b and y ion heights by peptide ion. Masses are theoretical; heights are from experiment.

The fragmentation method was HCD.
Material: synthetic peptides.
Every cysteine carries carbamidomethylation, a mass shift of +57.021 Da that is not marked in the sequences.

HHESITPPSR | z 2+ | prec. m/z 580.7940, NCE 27
BEGIN PEAKS
#1 175.119[20] <y1>
#2 275.125[510] <b2>
#3 404.168[70] <b3>
#4 456.257[120] <y4>
#5 512.265[1000] <y9++>
#6 557.304[90] <y5>
#7 604.284[40] <b5>
#8 670.388[50] <y6>
#9 705.331[60] <b6>
#10 757.420[210] <y7>
#11 886.463[690] <y8>
#12 1023.522[90] <y9>
END PEAKS

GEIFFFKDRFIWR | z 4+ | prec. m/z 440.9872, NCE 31
BEGIN PEAKS
#1 175.119[90] <y1>
#2 187.071[210] <b2>
#3 300.155[10] <b3>
#4 361.198[20] <y2>
#5 389.230[130] <y5++>
#6 389.886[20] <y8+++>
#7 438.908[100] <y9+++>
#8 446.743[130] <y6++>
#9 474.282[30] <y3>
#10 487.931[370] <y10+++>
#11 510.791[280] <y7++>
#12 584.325[820] <y8++>
#13 621.351[50] <y4>
#14 657.859[1000] <y9++>
#15 731.393[910] <y10++>
#16 777.452[20] <y5>
END PEAKS

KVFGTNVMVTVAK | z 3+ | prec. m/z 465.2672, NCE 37
BEGIN PEAKS
#1 147.113[546] <y1>
#2 218.150[1000] <y2>
#3 228.171[93] <b2>
#4 317.218[381] <y3>
#5 375.239[155] <b3>
#6 418.266[690] <y4>
#7 432.261[93] <b4>
#8 517.334[897] <y5>
#9 533.308[165] <b5>
#10 647.351[587] <b6>
#11 648.375[732] <y6>
#12 746.420[216] <b7>
#13 747.443[165] <y7>
#14 877.460[31] <b8>
END PEAKS

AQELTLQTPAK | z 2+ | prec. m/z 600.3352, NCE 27
BEGIN PEAKS
#1 147.113[30] <y1>
#2 200.103[810] <b2>
#3 218.150[20] <y2>
#4 315.203[230] <y3>
#5 329.146[430] <b3>
#6 416.250[200] <y4>
#7 442.230[90] <b4>
#8 543.277[60] <b5>
#9 544.309[180] <y5>
#10 564.817[40] <y10++>
#11 656.361[30] <b6>
#12 657.393[290] <y6>
#13 758.441[640] <y7>
#14 784.420[10] <b7>
#15 871.525[490] <y8>
#16 885.468[20] <b8>
#17 1000.567[1000] <y9>
END PEAKS

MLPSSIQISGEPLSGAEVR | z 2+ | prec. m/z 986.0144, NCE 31
BEGIN PEAKS
#1 175.119[90] <y1>
#2 245.132[80] <b2>
#3 274.187[180] <y2>
#4 403.230[30] <y3>
#5 474.267[20] <y4>
#6 516.249[40] <b5>
#7 531.289[60] <y5>
#8 618.321[80] <y6>
#9 629.333[30] <b6>
#10 757.391[60] <b7>
#11 828.457[600] <y8>
#12 863.952[220] <y17++>
#13 870.475[20] <b8>
#14 957.500[60] <y9>
#15 1014.521[400] <y10>
#16 1101.553[1000] <y11>
#17 1214.638[560] <y12>
#18 1342.696[550] <y13>
#19 1455.780[130] <y14>
#20 1542.812[100] <y15>
#21 1629.844[70] <y16>
#22 1726.897[110] <y17>
END PEAKS

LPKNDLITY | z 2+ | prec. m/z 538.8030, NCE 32
BEGIN PEAKS
#1 182.081[640] <y1>
#2 211.144[60] <b2>
#3 283.129[1000] <y2>
#4 284.658[20] <b5++>
#5 339.239[30] <b3>
#6 341.200[60] <b6++>
#7 448.266[50] <b8++>
#8 453.282[20] <b4>
#9 482.261[50] <y8++>
#10 568.309[280] <b5>
#11 624.324[10] <y5>
#12 681.393[960] <b6>
#13 794.477[650] <b7>
#14 866.462[50] <y7>
#15 895.525[160] <b8>
#16 963.515[120] <y8>
END PEAKS

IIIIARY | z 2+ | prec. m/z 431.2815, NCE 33
BEGIN PEAKS
#1 182.081[20] <y1>
#2 227.175[270] <b2>
#3 338.182[20] <y2>
#4 340.259[20] <b3>
#5 409.219[140] <y3>
#6 522.303[350] <y4>
#7 635.388[1000] <y5>
#8 748.472[140] <y6>
END PEAKS

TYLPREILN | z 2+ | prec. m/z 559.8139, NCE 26
BEGIN PEAKS
#1 133.061[180] <y1>
#2 246.145[50] <y2>
#3 265.118[890] <b2>
#4 371.216[10] <y6++>
#5 378.202[150] <b3>
#6 380.703[20] <b6++>
#7 427.758[60] <y7++>
#8 437.245[60] <b7++>
#9 493.787[20] <b8++>
#10 644.373[20] <y5>
#11 741.425[1000] <y6>
#12 760.399[60] <b6>
#13 854.509[620] <y7>
#14 873.483[280] <b7>
#15 986.567[270] <b8>
#16 1017.573[30] <y8>
END PEAKS

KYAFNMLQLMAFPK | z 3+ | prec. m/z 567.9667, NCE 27
BEGIN PEAKS
#1 147.113[40] <y1>
#2 244.166[370] <y2>
#3 297.159[30] <y5++>
#4 312.661[40] <b5++>
#5 353.701[50] <y6++>
#6 363.203[20] <b3>
#7 378.181[70] <b6++>
#8 391.234[160] <y3>
#9 417.731[50] <y7++>
#10 434.723[90] <b7++>
#11 462.271[250] <y4>
#12 474.273[30] <y8++>
#13 498.752[50] <b8++>
#14 510.271[80] <b4>
#15 555.294[30] <b9++>
#16 593.312[510] <y5>
#17 624.314[460] <b5>
#18 706.396[740] <y6>
#19 755.354[1000] <b6>
#20 834.454[900] <y7>
#21 868.439[270] <b7>
#22 947.538[120] <y8>
#23 996.497[230] <b8>
#24 1109.581[50] <b9>
END PEAKS